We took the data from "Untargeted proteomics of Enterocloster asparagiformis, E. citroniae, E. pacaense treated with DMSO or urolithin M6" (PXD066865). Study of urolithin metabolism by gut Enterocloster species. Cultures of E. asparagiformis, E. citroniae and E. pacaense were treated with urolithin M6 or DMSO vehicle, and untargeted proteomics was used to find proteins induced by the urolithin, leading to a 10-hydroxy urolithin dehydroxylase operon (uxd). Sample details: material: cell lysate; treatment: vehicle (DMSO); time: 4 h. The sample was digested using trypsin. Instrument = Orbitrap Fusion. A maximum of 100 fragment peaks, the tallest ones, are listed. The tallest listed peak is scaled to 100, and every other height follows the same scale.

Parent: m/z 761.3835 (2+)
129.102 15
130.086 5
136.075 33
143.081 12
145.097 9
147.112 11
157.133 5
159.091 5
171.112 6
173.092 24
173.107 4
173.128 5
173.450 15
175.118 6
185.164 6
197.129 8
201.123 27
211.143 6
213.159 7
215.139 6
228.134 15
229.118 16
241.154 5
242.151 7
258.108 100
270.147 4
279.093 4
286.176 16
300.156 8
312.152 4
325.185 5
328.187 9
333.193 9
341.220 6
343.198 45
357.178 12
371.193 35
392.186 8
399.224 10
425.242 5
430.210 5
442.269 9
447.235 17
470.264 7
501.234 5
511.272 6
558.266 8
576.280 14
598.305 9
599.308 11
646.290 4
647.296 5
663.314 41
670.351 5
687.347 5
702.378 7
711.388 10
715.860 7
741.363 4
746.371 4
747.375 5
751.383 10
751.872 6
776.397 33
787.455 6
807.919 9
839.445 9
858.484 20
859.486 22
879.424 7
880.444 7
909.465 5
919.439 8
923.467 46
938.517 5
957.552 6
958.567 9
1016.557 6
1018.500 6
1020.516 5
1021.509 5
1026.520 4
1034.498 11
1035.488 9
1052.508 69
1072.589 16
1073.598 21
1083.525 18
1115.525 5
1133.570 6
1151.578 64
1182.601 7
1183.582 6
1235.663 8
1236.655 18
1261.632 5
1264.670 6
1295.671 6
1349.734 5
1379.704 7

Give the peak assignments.
258.108 -> b3+ | 1052.508 -> y8+ | 1151.578 -> y9+ | 923.467 -> y7+ | 343.198 -> a4+ | 663.314 -> y5+ | 371.193 -> b4+ | 776.397 -> y6+ | 201.123 -> internal-LS | 447.235 -> y3+ | 229.118 -> internal-DI | 129.102 -> y1-H2O+ | 576.280 -> y4+ | 143.081 -> b2+ | 147.112 -> y1+ | 1034.498 -> y8-H2O+ | 599.308 -> b6+ | 399.224 -> internal-ADIV | 333.193 -> y2+ | 1035.488 -> y8-NH3+ | 442.269 -> a5+ | 328.187 -> internal-DIV | 300.156 -> internal-ADI | 558.266 -> y4-H2O+ | 470.264 -> b5+ | 213.159 -> internal-IV | 1379.704 -> y11+ | 185.164 -> internal-IV-CO | 1133.570 -> y9-H2O+ | 1264.670 -> y10+ | 159.091 -> immonium W | 130.086 -> y1-NH3+ | 430.210 -> y3-NH3+ | 173.128 -> internal-LS-CO | 746.371 -> b7+ | 646.290 -> y5-NH3+

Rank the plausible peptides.
AADIVEFLSENWK
Reliability: 99%
Probable second peptide in the scan: SNFREGLDVLEYFISAHGAR, 3+, precursor 761.05. Ions: 175.118 -> y1+ | 511.272 -> y5+ | 598.305 -> y6+ | 711.388 -> y7+ | 1018.500 -> b9+